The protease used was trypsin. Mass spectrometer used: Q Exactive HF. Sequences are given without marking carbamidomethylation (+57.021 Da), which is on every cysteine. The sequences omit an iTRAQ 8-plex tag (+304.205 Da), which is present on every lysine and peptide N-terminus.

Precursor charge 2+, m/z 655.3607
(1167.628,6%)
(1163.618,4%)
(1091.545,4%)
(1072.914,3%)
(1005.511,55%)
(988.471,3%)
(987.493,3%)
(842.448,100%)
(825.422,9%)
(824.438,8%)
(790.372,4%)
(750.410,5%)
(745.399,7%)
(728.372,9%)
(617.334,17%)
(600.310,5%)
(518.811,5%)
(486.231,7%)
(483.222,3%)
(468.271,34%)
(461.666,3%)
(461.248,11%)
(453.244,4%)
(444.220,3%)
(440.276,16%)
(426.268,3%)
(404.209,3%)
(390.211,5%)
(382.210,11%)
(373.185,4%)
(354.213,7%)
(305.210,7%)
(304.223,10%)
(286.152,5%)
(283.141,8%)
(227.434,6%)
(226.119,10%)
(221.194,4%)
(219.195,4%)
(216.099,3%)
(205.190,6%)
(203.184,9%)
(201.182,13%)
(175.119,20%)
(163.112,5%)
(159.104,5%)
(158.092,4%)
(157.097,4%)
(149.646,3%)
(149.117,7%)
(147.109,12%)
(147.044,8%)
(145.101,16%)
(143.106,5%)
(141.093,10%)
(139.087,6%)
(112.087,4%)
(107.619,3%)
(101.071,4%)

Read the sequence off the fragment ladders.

The precursor at m/z 655.3607, charge 2+, has a neutral mass of 1308.707 Da.

y series (read from the C-terminus; start 19.018, water plus a proton):
y1 175.119: +156.101 = R
y3 390.211: +215.092 = a gap (could be N + T, or Q + S, in either order)
y4 461.248: +71.037 = A
y? 617.334: +156.086 = a gap (could be R, or G + V, in either order)
y? 745.399: +128.065 = Q
y? 842.448: +97.049 = P
How far from the last y ion to MH+? 467.27 = Y with the terminal +304.21

b series, read from the N-terminus, beginning at a proton (1.007):
b1 468.271: +467.264 = Y with the terminal +304.21
b? 750.410: +282.139 = a gap that this step does not resolve

Between the cleavages of b 750.410 and y 617.334, by the precursor mass: 57.02 = G
Between the cleavages of b 750.410 and y 461.248, by the precursor mass: 99.06 = V

The steps fix YPQGVA(215.092 Da)R, where a mass stands for residues that they leave open.

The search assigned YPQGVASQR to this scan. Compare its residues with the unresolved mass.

Gap 215.092 -> SQ (215.091)
The peptide's calculated mass is 1308.709 Da.

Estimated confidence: very high
Peak identities:
y1	175.119
y3	390.211
y4	461.248
y6	617.334
y7	745.399
y8	842.448
b1	468.271
b4	750.410
y1-NH3	158.092
y2-NH3	286.152
y3-NH3	373.185
y4-NH3	444.220
y6-NH3	600.310
y7-NH3	728.372
y8-H2O	824.438
y8-NH3	825.422
a1	440.276
int GV	157.097
int SQ	216.099
int PQ	226.119
int PQG	283.141
int PQGV	382.210
int PQGVA	453.244
imm(Q)	101.071
imm(R-NH3)	112.087